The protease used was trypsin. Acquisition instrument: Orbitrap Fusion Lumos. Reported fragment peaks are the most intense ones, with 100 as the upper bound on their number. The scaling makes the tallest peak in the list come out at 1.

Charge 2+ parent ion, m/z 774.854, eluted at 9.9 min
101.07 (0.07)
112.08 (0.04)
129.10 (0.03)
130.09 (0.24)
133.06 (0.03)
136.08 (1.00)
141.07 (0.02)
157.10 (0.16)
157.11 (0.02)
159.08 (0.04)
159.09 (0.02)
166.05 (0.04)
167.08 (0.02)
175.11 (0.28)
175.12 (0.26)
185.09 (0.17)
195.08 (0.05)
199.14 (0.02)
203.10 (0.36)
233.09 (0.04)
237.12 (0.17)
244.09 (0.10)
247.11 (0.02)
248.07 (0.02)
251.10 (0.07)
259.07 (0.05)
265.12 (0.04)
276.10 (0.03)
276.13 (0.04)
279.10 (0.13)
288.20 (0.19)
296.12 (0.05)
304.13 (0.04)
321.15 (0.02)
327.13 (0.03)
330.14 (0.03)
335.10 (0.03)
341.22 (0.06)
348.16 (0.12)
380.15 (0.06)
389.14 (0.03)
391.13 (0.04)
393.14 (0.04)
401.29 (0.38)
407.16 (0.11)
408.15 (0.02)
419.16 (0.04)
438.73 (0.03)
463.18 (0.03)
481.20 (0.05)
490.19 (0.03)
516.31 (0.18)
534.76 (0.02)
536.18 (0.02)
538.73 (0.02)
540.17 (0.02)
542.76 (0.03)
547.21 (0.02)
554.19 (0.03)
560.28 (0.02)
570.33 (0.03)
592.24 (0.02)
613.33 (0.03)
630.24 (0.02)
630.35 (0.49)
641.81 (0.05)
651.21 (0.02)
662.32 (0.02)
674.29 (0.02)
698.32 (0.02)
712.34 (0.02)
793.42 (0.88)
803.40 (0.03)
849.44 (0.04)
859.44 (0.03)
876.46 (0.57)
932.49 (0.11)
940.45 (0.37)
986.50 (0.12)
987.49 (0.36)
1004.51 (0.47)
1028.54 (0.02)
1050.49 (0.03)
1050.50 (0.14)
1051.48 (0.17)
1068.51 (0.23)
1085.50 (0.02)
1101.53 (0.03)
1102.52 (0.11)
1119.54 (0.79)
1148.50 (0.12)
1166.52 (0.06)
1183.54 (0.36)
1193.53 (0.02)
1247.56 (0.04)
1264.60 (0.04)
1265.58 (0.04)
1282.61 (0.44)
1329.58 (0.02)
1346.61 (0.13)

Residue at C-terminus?
Arginine (R)

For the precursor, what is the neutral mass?
Computed: 1547.693 Da. Method: (m/z − 1.00728) × 2.

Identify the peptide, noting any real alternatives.
TTYDQM(ox)YNDLLR
Conf.: 99%

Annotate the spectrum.
101.07 [Q immonium], 136.08 [Y immonium], 157.11 [y1-H2O], 175.11 [a2], 175.12 [y1], 185.09 [b2-H2O], 203.10 [b2], 237.12 [TY-CO internal], 244.09 [DQ internal], 247.11 [TY-H2O internal], 251.10 [YD-CO internal], 265.12 [TY internal], 276.10 [QM(ox) internal], 279.10 [YD internal], 288.20 [y2], 348.16 [b3-H2O], 380.15 [TYD internal], 391.13 [DQM(ox) internal], 393.14 [YND internal], 401.29 [y3], 407.16 [YDQ internal], 463.18 [b4-H2O], 481.20 [b4], 516.31 [y4], 534.76 [y8++], 540.17 [M(ox)YND internal], 554.19 [YDQM(ox) internal], 613.33 [y5-NH3], 630.35 [y5], 793.42 [y6], 876.46 [y7-CH4SO], 940.45 [y7], 1004.51 [y8-CH4SO], 1050.50 [y8-H2O], 1051.48 [y8-NH3], 1068.51 [y8], 1119.54 [y9-CH4SO], 1166.52 [y9-NH3], 1183.54 [y9], 1282.61 [y10-CH4SO], 1329.58 [y10-NH3], 1346.61 [y10]

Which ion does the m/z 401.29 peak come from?
You are looking at y3 at m/z 401.29, which corresponds to the last 3 residues (LLR), charge 1+.